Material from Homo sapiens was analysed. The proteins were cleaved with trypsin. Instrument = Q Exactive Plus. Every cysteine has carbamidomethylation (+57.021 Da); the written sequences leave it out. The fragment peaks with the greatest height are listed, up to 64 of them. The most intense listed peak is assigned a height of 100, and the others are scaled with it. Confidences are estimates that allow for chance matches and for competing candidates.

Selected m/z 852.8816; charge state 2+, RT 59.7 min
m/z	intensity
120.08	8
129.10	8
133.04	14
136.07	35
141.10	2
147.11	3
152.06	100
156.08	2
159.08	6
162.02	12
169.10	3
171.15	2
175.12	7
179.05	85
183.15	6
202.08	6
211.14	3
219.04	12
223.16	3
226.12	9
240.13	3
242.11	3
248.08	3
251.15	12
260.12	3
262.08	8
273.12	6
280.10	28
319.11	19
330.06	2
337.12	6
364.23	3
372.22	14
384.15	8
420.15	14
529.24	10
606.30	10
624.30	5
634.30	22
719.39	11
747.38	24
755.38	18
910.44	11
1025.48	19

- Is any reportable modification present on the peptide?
  No, nothing to report.

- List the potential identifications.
  YGYIHLYDLETGTC
Posterior probability: 99%
Alternatives: n/a

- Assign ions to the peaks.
  * 179.05 = y1
* 280.10 = y2
* 337.12 = y3
* 384.15 = b3
* 634.30 = b5
* 747.38 = b6
* 910.44 = b7
* 1025.48 = b8
* 262.08 = y2-H2O
* 319.11 = y3-H2O
* 420.15 = y4-H2O
* 606.30 = a5
* 719.39 = a6
* 159.08 = internal TG
* 223.16 = internal IH-CO
* 242.11 = internal TGT-H2O
* 251.15 = internal IH
* 260.12 = internal TGT
* 364.23 = internal IHL
* 529.24 = internal HLYD
* 133.04 = immonium C(cam)

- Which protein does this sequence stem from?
  Clathrin heavy chain 1 (CLTC, Q00610), residues 279 to 292.

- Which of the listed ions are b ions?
  b3, b5, b6, b7 and b8.

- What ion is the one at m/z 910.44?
  The ion at m/z 910.44 is b7, corresponding to the first 7 residues (YGYIHLY), charge 1+.

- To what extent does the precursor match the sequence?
  Theory gives m/z 852.8823; the error is then -0.9 ppm.